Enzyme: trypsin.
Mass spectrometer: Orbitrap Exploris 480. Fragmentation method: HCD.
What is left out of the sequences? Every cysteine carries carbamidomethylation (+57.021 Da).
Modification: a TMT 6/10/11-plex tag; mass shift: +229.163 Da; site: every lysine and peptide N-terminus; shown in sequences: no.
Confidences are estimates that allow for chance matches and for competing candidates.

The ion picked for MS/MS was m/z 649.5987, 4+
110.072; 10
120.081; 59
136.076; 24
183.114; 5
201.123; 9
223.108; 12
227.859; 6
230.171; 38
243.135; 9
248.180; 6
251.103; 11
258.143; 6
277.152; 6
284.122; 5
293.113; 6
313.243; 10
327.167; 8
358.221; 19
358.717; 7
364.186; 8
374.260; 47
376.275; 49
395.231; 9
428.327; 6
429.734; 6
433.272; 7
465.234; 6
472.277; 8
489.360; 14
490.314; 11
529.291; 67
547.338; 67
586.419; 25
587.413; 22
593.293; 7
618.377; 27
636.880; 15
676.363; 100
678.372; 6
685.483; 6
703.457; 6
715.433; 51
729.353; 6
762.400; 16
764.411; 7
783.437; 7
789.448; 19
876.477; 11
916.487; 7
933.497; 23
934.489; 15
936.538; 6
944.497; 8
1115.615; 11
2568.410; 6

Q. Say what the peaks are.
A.
676.363: b6
547.338: y3
529.291: b5
120.081: F immonium
715.433: y5
376.275: y1
230.171: tag ion
618.377: y4
136.076: Y immonium
933.497: b9
789.448: b7
358.221: y5^2+
223.108: internal SY-CO
490.314: y2
876.477: b8
1115.615: b11-H2O
251.103: internal SY
201.123: internal IS
243.135: internal LE
944.497: y7
472.277: b4
364.186: internal LSY
258.143: internal ISG
277.152: internal YL
183.114: internal IS-H2O

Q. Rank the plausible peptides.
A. GGGAGFISGLSYLELDNPAGNK
Estimated probability: 99%
Next best: -

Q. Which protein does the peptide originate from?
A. Complement component C7 (C7, P10643), residues 379 to 400.

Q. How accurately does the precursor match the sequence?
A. Calculation gives m/z 649.6009, hence an error of -3.4 ppm.

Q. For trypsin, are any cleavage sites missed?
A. None.

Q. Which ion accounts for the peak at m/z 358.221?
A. Peak at m/z 358.221, assigned y5^2+: the last 5 residues (PAGNK), charge 2+.